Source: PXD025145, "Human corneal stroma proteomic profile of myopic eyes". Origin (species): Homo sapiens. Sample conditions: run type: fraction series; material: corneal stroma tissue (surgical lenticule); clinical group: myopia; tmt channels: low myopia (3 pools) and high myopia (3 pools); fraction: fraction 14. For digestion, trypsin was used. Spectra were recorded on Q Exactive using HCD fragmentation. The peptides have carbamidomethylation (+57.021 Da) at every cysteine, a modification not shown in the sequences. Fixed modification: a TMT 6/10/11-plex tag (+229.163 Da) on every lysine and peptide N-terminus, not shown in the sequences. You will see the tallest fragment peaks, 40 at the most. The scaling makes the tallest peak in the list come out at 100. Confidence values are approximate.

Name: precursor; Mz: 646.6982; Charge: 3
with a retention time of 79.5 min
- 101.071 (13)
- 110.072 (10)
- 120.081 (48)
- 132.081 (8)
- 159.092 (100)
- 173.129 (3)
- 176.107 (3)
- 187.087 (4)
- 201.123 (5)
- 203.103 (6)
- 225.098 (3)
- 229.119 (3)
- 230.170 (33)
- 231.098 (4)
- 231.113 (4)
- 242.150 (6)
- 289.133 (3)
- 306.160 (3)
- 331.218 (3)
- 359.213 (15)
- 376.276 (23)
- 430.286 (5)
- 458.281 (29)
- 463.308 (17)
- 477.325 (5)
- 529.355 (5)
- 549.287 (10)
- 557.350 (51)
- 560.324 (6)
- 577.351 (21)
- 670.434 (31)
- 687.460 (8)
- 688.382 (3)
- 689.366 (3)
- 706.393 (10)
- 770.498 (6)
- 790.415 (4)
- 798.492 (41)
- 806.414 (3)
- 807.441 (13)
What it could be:
- EVVLQWFTENSK	99%
PTMs: only the fixed ones
Mass error: +3.3 ppm
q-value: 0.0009
Source protein: Aminopeptidase N (ANPEP, P15144)
Position in protein: 956-967
Observed mass: 1937.073 Da
Order not fixed by the main ion series: W6-F7
Ion assignments:
immonium Q 101.071
immonium F 120.081
immonium W 159.092
int. TE-CO 203.103
cleaved tag 230.170
int. TE 231.098
int. LQ 242.150
a1 331.218
b1 359.213
y1 376.276
a2 430.286
b2 458.281
y2 463.308
a3 529.355
b3 557.350
y3-NH3 560.324
y3 577.351
b4 670.434
y4-H2O 688.382
y4-NH3 689.366
y4 706.393
a5 770.498
y5-NH3 790.415
b5 798.492
y5 807.441